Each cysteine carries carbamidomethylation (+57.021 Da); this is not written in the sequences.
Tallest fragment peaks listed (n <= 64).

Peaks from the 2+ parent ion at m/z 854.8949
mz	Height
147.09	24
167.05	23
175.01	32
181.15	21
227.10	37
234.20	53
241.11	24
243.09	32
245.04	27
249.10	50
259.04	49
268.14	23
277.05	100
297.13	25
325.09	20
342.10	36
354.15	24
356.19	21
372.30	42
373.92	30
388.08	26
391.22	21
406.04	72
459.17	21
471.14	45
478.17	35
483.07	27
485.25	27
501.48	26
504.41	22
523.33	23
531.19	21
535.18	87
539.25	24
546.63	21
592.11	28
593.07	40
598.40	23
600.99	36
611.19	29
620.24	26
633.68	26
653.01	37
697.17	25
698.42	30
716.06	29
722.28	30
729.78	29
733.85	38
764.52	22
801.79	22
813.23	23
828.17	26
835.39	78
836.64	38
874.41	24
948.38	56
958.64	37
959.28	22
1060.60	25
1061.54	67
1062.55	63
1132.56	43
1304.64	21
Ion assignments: y1 at 147.09; y2 at 234.20; y4 at 478.17; y5 at 593.07; y6 at 722.28; y7 at 835.39; y8 at 948.38; y9 at 1061.54; y9^2 at 531.19; b2 at 277.05; b3 at 406.04; b4 at 535.18; b7 at 874.41; b2-H2O at 259.04; b3-H2O at 388.08; a2 at 249.10; a5 at 620.24
Interpretation: M(+15.99)EEEILLLEDQ(+0.98)N(+0.98)SK [99%]
Modified residues: oxidation on M1, deamidation on Q11 and deamidation on N12 | Monoisotopic mass: 1707.7761 Da | Intensity explained: 38% | From protein: Myosin-10 (MYH10, P35580) | Organism: Homo sapiens | Measured neutral mass: 1707.775 Da | Order not shown by the fragments: M1-E2, Q11-N12

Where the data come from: The sample under study is from Homo sapiens. Recorded for this sample: strain: iPSC-derived neural progenitor line GM8330-8; material: nuclear fraction; treatment: CHD8 immunoprecipitation (antibody NB100-60418, C-terminal); extract: co-immunoprecipitate, in-gel trypsin digest. Digestion was done with trypsin. Spectra were recorded on Orbitrap Fusion using HCD fragmentation. MS2 resolution: low (0.5 m/z tolerance).